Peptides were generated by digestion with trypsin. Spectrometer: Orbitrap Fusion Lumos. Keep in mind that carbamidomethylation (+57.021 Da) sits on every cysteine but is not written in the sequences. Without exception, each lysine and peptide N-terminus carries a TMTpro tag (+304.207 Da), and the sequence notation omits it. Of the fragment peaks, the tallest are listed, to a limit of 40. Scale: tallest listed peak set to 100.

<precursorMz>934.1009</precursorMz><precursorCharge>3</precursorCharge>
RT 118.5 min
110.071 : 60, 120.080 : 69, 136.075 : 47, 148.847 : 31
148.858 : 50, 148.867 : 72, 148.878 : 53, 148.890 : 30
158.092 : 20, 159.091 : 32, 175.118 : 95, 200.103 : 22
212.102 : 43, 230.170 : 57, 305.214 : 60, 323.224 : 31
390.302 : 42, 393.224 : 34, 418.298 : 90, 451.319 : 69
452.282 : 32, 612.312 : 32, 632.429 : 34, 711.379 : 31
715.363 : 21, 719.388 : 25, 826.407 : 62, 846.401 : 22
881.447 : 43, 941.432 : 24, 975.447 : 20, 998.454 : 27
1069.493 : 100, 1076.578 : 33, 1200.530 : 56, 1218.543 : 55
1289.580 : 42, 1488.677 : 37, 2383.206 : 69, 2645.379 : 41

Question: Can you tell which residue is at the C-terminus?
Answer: R, that is, arginine.

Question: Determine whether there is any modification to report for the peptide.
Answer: No, none.

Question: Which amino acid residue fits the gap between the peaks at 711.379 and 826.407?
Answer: Delta = 115.028; match: aspartate (D) (residue mass 115.027).

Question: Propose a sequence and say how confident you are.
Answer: FCVDNGAMIAQAGWEMFQAGHR
Match probability: 90%

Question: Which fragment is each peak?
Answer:
y1+: 175.118
y6+: 715.363
y7+: 846.401
y8+: 975.447
y10+: 1218.543
y11+: 1289.580
y13+: 1488.677
b1+: 452.282
b2+: 612.312
b3+: 711.379
b4+: 826.407
y1-NH3+: 158.092
y10-H2O+: 1200.530
Imm-H: 110.071
Imm-F: 120.080
Imm-W: 159.091
cleaved tag: 305.214

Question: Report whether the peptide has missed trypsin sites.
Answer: Count: 0.

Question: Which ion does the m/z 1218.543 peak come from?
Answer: That peak, m/z 1218.543, is y10+: the last 10 residues (GWEMFQAGHR), charge 1+.